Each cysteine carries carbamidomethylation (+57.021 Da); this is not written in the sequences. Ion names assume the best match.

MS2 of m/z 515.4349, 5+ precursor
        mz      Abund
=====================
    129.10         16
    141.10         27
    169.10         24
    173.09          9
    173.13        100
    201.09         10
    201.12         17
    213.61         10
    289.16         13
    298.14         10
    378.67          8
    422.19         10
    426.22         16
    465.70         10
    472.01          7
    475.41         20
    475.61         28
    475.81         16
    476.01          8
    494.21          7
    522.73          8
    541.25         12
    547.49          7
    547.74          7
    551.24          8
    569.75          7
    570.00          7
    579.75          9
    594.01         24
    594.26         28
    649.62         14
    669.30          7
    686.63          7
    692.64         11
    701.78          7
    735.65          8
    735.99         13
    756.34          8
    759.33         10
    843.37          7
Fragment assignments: y3 at 289.16, y4 at 426.22, y4++ at 213.61, y5 at 541.25, y6 at 669.30, y7 at 756.34, y7++ at 378.67, y8 at 843.37, y8++ at 422.19, y9++ at 465.70, y10++ at 494.21, y11++ at 522.73, y12++ at 551.24, y13++ at 579.75, y15++ at 701.78, y21+++ at 649.62, y22+++ at 692.64, y23+++ at 735.65, y24+++ at 759.33, y25^5 at 475.41, b2 at 201.12, a2 at 173.13, int PA-CO at 141.10, int PA at 169.10, int AE-CO at 173.09, int AE at 201.09, int PAE at 298.14, y25^5 M+1 at 475.61, y25^5 M+2 at 475.81, y25^5 M+3 at 476.01, y23+++ M+1 at 735.99
Assignment: SLPAEEGSSGKKDEGGGGSSSQDHGGR, 99%
Modified residues: none; Calculated mass: 2572.1386 Da; Precursor error: -0.2 ppm; Intensity explained: 81%; Bond coverage: 17 of 26; Species: Homo sapiens; Measured neutral mass: 2572.138 Da

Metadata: Origin (species): Homo sapiens. The protease used was trypsin. Instrument: Orbitrap Exploris 480; fragmentation: HCD.